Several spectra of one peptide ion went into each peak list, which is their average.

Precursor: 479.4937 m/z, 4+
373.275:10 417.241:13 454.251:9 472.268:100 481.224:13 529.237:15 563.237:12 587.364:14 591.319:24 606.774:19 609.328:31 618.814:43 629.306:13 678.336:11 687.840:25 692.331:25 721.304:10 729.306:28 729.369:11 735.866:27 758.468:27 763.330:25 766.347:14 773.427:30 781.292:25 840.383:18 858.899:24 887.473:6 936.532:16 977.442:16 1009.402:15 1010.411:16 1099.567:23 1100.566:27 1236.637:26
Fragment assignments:
y4-H2O 454.251
y4 472.268
b8-H2O^2 481.224
internal HYVE 529.237
y5-H2O 591.319
y5 609.328
y10^2 618.814
y11-H2O^2 678.336
y12^2 735.866
y14^2 858.899
y9 1099.567
y9 iso1 1100.566
y10 1236.637
Suggested sequence: VVDMPHHYVEVHPDIK, probable
Modified residues: none
Formula: C87H131N23O24S
Calculated mass: 1913.9458 Da
Share of listed intensity explained: 49%
Order not shown by the fragments: D3-M4, P5-H6, Y8-V11, P13-K16

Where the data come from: The sample analysed here came from Zea mays. The data were collected using CID fragmentation.